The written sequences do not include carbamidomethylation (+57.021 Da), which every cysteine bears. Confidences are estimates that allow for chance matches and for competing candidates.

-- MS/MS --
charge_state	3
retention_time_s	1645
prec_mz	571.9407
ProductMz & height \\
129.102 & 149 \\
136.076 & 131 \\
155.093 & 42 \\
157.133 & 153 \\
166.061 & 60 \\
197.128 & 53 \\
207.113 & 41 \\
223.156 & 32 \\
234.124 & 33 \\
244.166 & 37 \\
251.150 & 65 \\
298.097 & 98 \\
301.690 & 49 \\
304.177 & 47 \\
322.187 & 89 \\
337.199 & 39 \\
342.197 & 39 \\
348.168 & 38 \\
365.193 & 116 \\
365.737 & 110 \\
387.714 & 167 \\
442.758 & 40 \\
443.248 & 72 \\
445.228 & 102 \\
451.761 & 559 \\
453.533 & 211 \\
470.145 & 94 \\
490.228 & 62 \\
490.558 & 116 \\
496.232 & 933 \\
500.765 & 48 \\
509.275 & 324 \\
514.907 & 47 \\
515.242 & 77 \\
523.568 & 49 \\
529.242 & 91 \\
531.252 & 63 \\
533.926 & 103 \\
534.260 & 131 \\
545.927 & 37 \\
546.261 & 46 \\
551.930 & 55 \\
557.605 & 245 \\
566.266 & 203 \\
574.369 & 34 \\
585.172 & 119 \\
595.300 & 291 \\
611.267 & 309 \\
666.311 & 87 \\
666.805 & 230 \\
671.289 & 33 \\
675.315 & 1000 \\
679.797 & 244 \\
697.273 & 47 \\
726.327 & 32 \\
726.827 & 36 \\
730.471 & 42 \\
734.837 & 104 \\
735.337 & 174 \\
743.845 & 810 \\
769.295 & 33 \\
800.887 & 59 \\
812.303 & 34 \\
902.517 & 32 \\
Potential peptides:
  (carb)-AIHCGDDGDRGRITK, 0.75
Neutral mass: 1712.800 Da
Peaks accounted for:
y5	574.369
y6	730.471
y6^2	365.737
y8	902.517
y8^2	451.761
y9^2	509.275
y11^2	595.300
y12^2	675.315
y13^2	743.845
y13^3	496.232
y14^3	533.926
b3	365.193
b6	697.273
b7	812.303
y1-H2O	129.102
y8-H2O^2	442.758
y8-NH3^2	443.248
y9-NH3^2	500.765
y12-H2O^2	666.311
y12-NH3^2	666.805
y13-H2O^2	734.837
y13-NH3^2	735.337
a3	337.199
prec-NH3^3	566.266
internal IH-CO	223.156
internal IH	251.150
internal HC	298.097
internal HCGD	470.145
y14^3+i	534.260

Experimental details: The sample was obtained from Trichoplusia ni. Experimental condition: strain: High Five cells; material: purified recombinant human UBR4/KCMF1/CALM1 complex with copurified insect proteins; extract: HisTrap affinity and size-exclusion purification. enzyme=trypsin. Fragmentation: HCD; instrument: Orbitrap Exploris 480.